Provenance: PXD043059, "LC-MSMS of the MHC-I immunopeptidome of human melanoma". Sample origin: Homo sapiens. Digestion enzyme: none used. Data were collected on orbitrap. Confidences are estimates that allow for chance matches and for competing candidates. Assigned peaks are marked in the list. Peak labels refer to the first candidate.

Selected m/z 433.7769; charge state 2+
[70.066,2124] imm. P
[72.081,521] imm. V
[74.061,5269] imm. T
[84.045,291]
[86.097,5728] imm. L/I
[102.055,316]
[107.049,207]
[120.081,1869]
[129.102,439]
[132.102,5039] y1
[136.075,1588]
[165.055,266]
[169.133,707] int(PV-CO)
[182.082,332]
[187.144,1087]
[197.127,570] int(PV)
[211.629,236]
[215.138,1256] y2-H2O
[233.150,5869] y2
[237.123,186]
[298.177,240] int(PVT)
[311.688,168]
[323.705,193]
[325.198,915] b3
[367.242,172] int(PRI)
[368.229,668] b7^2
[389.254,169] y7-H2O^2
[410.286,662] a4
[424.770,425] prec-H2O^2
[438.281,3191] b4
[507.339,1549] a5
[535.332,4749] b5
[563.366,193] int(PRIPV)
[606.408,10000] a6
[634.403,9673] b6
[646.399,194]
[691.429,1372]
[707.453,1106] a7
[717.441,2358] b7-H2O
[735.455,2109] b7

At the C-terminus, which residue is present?
Leucine or isoleucine, L/I.

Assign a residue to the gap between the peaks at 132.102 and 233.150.
The gap amounts to 101.048; the matching residue is threonine (T) at residue mass 101.048.

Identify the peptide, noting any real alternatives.
APRIPVTL [0.99]

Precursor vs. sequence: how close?
Compared with the calculated m/z (433.7765), the error amounts to +0.8 ppm.